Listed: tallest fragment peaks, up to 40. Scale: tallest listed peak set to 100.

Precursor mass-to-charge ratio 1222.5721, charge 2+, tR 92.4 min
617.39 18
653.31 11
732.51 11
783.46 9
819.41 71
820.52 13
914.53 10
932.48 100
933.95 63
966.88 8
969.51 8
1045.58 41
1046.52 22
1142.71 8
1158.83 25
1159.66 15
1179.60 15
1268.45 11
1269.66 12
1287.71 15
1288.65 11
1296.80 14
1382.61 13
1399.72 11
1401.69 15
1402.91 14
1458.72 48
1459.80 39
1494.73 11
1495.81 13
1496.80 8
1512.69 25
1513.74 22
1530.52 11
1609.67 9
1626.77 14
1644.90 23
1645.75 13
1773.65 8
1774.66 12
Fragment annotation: 617.39 [y5], 732.51 [y6], 819.41 [y7], 932.48 [y8], 1045.58 [y9], 1287.71 [y11], 1401.69 [y12], 1458.72 [y13], 1644.90 [y15], 1399.72 [b13], 1512.69 [b14], 914.53 [y8-H2O], 1269.66 [y11-H2O], 1626.77 [y15-H2O], 653.31 [b6-H2O], 783.46 [b7-NH3], 969.51 [b9-NH3], 1268.45 [b12-H2O], 1382.61 [b13-NH3], 1494.73 [b14-H2O], 820.52 [y7 iso1], 1046.52 [y9 iso1], 1288.65 [y11 iso1], 1459.80 [y13 iso1], 1513.74 [b14 iso1], 1645.75 [y15 iso1]
Top hit: EANENLEDAGNELILSDEDVVR 99%
PTMs: none
Explained intensity: 73%
Cleavages seen: 9 of 21
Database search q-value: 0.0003
Protein match: Prefoldin subunit 4 (CFC21_079407, A0A9R1L1T5)
Order not shown by the fragments: E1-E7, D8-A9, E12-L13, E18-R22

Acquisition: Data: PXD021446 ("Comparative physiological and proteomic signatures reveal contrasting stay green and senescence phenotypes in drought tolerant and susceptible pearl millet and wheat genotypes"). Organisms in this study: Triticum aestivum and [Pennisetum] glaucum subsp. monodii. Recorded for this sample: extract: total protein, SDS-PAGE pre-fractionated, in-gel tryptic digest. The enzyme used for digestion was trypsin. Acquisition details: instrument LTQ Orbitrap Elite, fragmentation CID. Fragments were measured at unit resolution, so match them within 0.5 m/z.